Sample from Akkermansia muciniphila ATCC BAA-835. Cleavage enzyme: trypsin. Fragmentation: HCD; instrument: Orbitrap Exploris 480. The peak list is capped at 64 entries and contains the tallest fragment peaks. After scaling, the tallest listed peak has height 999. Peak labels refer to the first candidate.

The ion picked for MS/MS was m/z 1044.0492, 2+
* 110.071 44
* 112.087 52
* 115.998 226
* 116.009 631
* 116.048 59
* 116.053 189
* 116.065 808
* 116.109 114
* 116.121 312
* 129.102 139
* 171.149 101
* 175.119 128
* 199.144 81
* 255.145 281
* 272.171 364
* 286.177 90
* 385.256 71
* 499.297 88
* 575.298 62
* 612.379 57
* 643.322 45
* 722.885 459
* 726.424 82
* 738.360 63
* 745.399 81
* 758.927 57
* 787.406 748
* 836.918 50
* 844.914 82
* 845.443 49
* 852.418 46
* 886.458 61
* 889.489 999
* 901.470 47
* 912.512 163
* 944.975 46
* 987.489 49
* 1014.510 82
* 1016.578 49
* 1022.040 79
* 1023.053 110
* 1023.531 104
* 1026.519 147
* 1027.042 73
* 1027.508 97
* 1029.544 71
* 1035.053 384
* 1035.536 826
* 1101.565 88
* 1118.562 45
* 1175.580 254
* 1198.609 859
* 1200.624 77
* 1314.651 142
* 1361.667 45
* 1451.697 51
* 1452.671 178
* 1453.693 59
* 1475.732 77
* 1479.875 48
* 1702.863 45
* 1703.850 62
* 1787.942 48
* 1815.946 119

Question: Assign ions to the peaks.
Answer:
175.12 y1+ +R
272.17 y2+ +P
385.26 y3+ +I
499.30 y4+ +N
612.38 y5+ +L
726.42 y6+ +N
889.49 y7+ +Y
1118.56 y9+ +ND
1175.58 y10+ +G
722.89 y12++ +IR
787.41 y13++ +E
844.91 y14++ +D
901.47 y15++ +L
944.98 y16++ +S
199.14 b2+ +VV
286.18 b3+ +S
643.32 b6+ +LDE
912.51 b8+ +IR
1198.61 b11+ +GND
1361.67 b12+ +Y
1475.73 b13+ +N
738.36 b13++
1702.86 b15+ +LN
1815.95 b16+ +I
255.15 y2-NH3+
987.49 y8-NH3+
1314.65 y11-NH3+
171.15 a2+
1035.05 prec-H2O++
1035.54 prec-NH3++
112.09 immonium R-NH3

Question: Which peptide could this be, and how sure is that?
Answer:
- VVSLDEIRGNDYNLNIPR - 99%

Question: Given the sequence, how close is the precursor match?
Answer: Compared with the calculated m/z (1044.0476), the error amounts to +1.5 ppm.

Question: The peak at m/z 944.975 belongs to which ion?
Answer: Ion y16++ is the peak at m/z 944.975: the last 16 residues (SLDEIRGNDYNLNIPR), charge 2+.

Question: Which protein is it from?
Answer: site-specific DNA-methyltransferase (adenine-specific) (Amuc_1915, B2UNL2), residues 453 to 470.